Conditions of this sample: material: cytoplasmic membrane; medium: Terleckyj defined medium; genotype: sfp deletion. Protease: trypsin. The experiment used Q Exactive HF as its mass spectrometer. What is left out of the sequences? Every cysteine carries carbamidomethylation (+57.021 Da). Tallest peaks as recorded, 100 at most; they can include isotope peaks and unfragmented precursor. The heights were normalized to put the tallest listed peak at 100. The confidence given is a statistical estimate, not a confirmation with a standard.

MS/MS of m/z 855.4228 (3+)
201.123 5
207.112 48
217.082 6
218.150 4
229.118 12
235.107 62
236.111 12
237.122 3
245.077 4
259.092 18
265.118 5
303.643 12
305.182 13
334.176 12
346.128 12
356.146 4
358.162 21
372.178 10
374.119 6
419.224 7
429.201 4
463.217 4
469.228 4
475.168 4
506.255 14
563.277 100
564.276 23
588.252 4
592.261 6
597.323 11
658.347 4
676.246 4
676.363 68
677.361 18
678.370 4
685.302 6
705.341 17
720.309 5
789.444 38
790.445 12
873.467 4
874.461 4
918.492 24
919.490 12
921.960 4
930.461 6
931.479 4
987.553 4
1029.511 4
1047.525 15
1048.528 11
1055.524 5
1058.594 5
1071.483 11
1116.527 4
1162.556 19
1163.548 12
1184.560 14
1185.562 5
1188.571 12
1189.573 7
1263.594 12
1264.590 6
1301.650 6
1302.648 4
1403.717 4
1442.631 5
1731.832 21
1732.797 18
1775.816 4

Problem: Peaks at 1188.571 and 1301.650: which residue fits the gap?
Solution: A gap of 113.079 fits leucine or isoleucine (L/I), residue mass 113.084.

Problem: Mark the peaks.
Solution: 201.12 y2-NH3, 207.11 a2, 217.08 internal TD, 218.15 y2, 229.12 internal VE, 235.11 b2, 236.11 b2 13C, 245.08 internal DE, 259.09 internal EE, 305.18 y3, 334.18 b3, 356.15 internal PEE, 358.16 internal VEE, 372.18 internal EEI, 374.12 internal DEE, 419.22 y4, 463.22 b4, 469.23 internal PEEL, 475.17 internal TDEE, 506.26 y5, 563.28 y6, 564.28 y6 13C, 592.26 b5, 658.35 y7-H2O, 676.36 y7, 677.36 y7 13C, 678.37 y7 13C2, 685.30 internal PEELTD, 705.34 b6, 789.44 y8, 790.45 y8 13C, 918.49 y9, 919.49 y9 13C, 921.96 y17-NH3²⁺, 930.46 y17²⁺, 1029.51 y10-H2O, 1047.53 y10, 1048.53 y10 13C, 1162.56 y11, 1188.57 b10, 1189.57 b10 13C, 1263.59 y12, 1264.59 y12 13C, 1301.65 b11, 1302.65 b11 13C, 1731.83 y16, 1775.82 b15

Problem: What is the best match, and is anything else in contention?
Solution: YAVEEIKPEELTDEELLGSNSAK [firm, 99%]

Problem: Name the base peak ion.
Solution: At m/z 563.277 the ion is y6, which denotes the last 6 residues (GSNSAK), charge 1+.

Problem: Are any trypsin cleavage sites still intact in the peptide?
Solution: Missed cleavages: none.